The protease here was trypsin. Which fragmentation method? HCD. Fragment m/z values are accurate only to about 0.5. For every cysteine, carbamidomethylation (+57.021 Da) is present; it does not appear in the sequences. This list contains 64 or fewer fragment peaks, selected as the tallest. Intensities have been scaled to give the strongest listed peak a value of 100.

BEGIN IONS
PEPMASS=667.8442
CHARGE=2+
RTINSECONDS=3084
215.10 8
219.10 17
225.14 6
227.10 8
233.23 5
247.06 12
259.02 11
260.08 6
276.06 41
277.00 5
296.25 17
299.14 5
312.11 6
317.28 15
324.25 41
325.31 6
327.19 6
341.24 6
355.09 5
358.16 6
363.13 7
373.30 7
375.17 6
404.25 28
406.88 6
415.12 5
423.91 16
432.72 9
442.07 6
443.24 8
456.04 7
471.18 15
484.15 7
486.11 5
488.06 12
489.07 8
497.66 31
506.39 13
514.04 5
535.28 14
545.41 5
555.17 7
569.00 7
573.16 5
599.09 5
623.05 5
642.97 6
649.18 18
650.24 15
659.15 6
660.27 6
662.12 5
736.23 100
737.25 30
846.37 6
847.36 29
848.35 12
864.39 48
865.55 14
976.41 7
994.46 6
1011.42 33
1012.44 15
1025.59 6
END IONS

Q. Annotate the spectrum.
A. 225.14 = b2, 296.25 = a3, 299.14 = y3-H2O, 317.28 = y3, 324.25 = b3, 404.25 = y4, 423.91 = y8-H2O^2+, 432.72 = y8^2+, 443.24 = a4, 471.18 = b4, 506.39 = y9^2+, 535.28 = y5, 649.18 = y6, 736.23 = y7, 737.25 = y7 M+1, 846.37 = y8-H2O, 847.36 = y8-NH3, 848.35 = y8-NH3 M+1, 864.39 = y8, 865.55 = y8 M+1, 994.46 = y9-NH3, 1011.42 = y9, 1012.44 = y9 M+1

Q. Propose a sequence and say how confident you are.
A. (pyro)-QLVFQSNMSGLK (confidence 99%)

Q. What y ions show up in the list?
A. y3, y4, y5, y6, y7, y8 and y9.